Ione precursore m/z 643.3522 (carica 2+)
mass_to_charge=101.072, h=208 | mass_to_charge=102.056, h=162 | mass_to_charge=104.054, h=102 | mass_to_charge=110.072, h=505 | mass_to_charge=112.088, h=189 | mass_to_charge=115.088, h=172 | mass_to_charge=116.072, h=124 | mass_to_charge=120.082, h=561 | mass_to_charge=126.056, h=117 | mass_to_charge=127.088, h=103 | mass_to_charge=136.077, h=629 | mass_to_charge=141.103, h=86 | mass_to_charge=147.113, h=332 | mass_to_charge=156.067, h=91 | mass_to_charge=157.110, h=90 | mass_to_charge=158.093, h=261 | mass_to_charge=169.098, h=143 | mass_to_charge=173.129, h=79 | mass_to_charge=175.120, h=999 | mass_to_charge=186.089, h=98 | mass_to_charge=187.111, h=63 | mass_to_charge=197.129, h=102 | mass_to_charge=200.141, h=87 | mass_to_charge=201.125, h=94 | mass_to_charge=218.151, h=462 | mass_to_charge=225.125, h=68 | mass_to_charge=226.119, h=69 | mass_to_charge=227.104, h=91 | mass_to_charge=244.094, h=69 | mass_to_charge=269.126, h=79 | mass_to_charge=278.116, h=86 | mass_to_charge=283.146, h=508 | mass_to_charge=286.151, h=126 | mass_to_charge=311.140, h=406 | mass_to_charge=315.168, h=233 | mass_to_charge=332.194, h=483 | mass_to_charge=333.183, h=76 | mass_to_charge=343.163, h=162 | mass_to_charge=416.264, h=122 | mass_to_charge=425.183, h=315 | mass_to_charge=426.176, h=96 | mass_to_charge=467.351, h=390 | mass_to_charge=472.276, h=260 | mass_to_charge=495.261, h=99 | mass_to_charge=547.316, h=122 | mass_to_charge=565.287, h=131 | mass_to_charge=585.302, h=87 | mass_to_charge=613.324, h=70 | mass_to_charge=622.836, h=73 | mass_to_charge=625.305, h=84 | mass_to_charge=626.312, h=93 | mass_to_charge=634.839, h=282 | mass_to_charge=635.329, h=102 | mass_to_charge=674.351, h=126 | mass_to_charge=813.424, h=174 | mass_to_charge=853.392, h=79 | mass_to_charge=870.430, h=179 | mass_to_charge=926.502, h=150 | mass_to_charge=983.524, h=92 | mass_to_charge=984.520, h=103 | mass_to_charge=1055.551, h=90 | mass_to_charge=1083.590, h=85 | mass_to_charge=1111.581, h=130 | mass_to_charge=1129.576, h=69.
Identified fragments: 101.072 = immonium Q, 102.056 = immonium E, 112.088 = immonium R-NH3, 157.110 = y1-H2O, 158.093 = y1-NH3, 175.120 = y1, 269.126 = b2-NH3, 286.151 = b2, 416.264 = y3, 565.287 = y10²⁺, 634.839 = precursor-NH3²⁺, 853.392 = b8-NH3, 870.430 = b8, 983.524 = b9, 984.520 = b9 M+1, 1083.590 = a10, 1111.581 = b10, 1129.576 = y10
Peptide: RQ[Deamidated]AELEAAIQR (confidence 60%); or VNELREELQR (confidence 15%); or REEQKAQLQR (confidence 5%); or none of these (confidence 20%)
More than one sequence is compatible with the scan.
Precursor neutral mass: 1284.690 Da

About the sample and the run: The sample was taken from Mus musculus. Conditions of this sample: strain: C57BL/6; material: testis extract; genotype: Mael knockout; time: 3 months of age; treatment: anti-ORF1p immunoprecipitation; rnase treatment: none. The peptides come from proteins digested with trypsin. MS2 spectra: HCD, acquired on Q Exactive.